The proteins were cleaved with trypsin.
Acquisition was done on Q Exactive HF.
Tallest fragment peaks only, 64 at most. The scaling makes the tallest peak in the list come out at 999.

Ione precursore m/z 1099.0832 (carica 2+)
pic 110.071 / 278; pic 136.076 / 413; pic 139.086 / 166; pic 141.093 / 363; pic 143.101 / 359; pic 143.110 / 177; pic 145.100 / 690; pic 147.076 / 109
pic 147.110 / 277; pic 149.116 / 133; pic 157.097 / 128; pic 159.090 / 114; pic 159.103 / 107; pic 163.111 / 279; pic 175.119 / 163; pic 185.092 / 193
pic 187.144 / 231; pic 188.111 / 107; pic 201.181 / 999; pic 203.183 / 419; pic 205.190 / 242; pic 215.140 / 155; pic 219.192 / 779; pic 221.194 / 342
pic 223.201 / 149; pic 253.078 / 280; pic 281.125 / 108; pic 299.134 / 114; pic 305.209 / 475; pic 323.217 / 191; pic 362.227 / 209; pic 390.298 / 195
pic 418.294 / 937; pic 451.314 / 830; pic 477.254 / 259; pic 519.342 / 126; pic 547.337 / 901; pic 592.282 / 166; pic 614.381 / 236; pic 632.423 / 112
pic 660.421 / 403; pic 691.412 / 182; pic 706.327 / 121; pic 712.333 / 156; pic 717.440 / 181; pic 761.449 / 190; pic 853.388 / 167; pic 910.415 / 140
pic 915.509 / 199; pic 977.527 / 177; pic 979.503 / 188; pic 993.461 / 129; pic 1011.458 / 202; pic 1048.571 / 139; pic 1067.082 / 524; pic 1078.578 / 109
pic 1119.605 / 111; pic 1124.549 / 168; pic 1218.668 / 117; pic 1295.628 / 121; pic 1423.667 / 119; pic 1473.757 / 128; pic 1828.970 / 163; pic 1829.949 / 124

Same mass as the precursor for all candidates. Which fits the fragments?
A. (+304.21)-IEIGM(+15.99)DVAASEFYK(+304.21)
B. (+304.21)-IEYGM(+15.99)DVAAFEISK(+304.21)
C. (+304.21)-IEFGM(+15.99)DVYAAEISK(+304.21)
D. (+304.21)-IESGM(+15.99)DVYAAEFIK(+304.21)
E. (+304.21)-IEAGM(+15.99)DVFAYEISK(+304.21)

Candidate A, (+304.21)-IEIGM(+15.99)DVAASEFYK(+304.21). Matched b and y ions stand at 13 for A, 3 for B, 3 for C, 3 for D and 3 for E.

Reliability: near certain
Peak assignments:
ion	m/z
b1	418.294
b2	547.337
y1	451.314
precursor-CH4SO++	1067.082
imm(Y)	136.076
b3	660.421
y2	614.381
b6-CH4SO	915.509
a1	390.298
y3	761.449
b6	979.503
b4	717.440
y5	977.527
y6	1048.571
y11-CH4SO	1473.757
a2	519.342
y8	1218.668
a3	632.423
y7	1119.605
b7	1078.578